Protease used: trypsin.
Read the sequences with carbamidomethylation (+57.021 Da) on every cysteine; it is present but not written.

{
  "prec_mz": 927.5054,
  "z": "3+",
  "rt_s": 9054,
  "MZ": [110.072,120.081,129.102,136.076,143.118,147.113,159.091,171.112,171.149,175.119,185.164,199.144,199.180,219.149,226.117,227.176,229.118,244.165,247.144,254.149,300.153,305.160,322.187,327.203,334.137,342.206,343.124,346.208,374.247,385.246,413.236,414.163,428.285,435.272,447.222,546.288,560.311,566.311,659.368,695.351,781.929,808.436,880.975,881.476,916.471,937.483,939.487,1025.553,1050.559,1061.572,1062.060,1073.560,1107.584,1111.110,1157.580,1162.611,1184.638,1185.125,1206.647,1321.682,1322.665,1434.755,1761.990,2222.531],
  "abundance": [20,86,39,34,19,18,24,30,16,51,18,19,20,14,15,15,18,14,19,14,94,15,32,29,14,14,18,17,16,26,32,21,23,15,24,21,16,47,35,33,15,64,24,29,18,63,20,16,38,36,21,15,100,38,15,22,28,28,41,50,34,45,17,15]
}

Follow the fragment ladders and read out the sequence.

Precursor at m/z 927.5054 and 3+, hence neutral mass 2779.494 Da.

y series read C-terminus first; origin at water plus a proton (19.018):
y1 175.119: +156.101 = R
y2 322.187: +147.068 = F
y3 435.272: +113.085 = L/I
y4 566.311: +131.039 = M
y5 695.351: +129.040 = E
y6 808.436: +113.085 = L/I
y7 937.483: +129.047 = E
y8 1050.559: +113.076 = L/I
y9 1107.584: +57.025 = G
y10 1206.647: +99.063 = V
y11 1321.682: +115.035 = D
y12 1434.755: +113.073 = L/I
What remains between the final y ion and the whole peptide (MH+)? 1345.75 = a gap of unknown composition

b ladder, starting at 1.007 for a proton, read from the N-terminus:
b? 300.153: +299.146 = a gap that could be L/I + W
b? 413.236: +113.083 = L/I
b? 560.311: +147.075 = F
b? 659.368: +99.057 = V

Across the two ladders, b 659.368 to the complement of y 1434.755: 687.39 = a gap of unknown composition

That gives <299.146>LFV<687.39>LDVGLELEMLFR; these steps do not settle the rest. Leu and Ile weigh the same, so both are written L.

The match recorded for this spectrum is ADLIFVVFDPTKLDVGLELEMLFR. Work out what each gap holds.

299.146: ADL, 299.148 by calculation
687.39: VFDPTK, 687.359 by calculation
The peptide's calculated mass is 2779.487 Da.

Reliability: 0.99
Annotation: 120.08 [imm F] | 143.12 [int. GL-CO] | 171.11 [int. GL] | 171.15 [int. VV-CO] | 175.12 [y1+] | 199.14 [int. VV] | 199.18 [int. LI-CO] | 219.15 [int. FV-CO] | 227.18 [int. LI] | 229.12 [int. DL] | 247.14 [int. FV] | 300.15 [b3+] | 305.16 [y2-NH3+] | 322.19 [y2+] | 327.20 [int. PTK] | 385.25 [a4+] | 413.24 [b4+] | 435.27 [y3+] | 560.31 [b5+] | 566.31 [y4+] | 659.37 [b6+] | 695.35 [y5+] | 781.93 [y13++] | 808.44 [y6+] | 880.98 [y15++] | 881.48 [y15++ isotope] | 937.48 [y7+] | 1050.56 [y8+] | 1061.57 [y18++] | 1107.58 [y9+] | 1111.11 [y19++] | 1184.64 [y20++] | 1206.65 [y10+] | 1321.68 [y11+] | 1434.76 [y12+]